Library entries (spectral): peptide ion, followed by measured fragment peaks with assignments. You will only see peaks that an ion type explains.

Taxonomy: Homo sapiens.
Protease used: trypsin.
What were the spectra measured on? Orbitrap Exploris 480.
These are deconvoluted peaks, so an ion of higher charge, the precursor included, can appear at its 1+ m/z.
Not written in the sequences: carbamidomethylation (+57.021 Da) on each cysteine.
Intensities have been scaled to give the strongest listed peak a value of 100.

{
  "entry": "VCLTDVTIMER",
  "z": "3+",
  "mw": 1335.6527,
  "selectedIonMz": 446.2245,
  "msms": [[158.092, 8, "y1-NH3"], [175.119, 58, "y1"], [232.112, 9, "a2"], [260.106, 49, "b2"], [287.135, 7, "y2-NH3"], [304.162, 18, "y2"], [373.191, 11, "b3"], [418.175, 10, "y3-NH3"], [435.202, 100, "y3"], [490.196, 19, "int(CLTD)"], [548.286, 72, "y4"], [571.253, 7, "b5-H2O"], [589.264, 24, "b5"], [649.333, 49, "y5"]]
}
How sure: 0.99

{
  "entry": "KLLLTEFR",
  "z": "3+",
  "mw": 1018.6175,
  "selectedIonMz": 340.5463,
  "msms": [[120.081, 24, "imm(F)"], [158.092, 19, "y1-NH3"], [175.119, 52, "y1"], [199.181, 13, "int(LL-CO)"], [217.113, 7, "y3-H2O++"], [224.176, 7, "b2-H2O"], [225.160, 13, "b2-NH3"], [227.175, 10, "int(LL)"], [242.186, 7, "b2"], [305.161, 13, "y2-NH3"], [322.187, 100, "y2"], [327.275, 8, "a3"], [337.260, 20, "b3-H2O"], [338.241, 14, "b3-NH3"], [355.270, 50, "b3"], [433.220, 18, "y3-H2O"], [440.360, 7, "a4"], [451.230, 59, "y3"], [468.354, 22, "b4"], [552.277, 30, "y4"]]
}
How sure: 0.99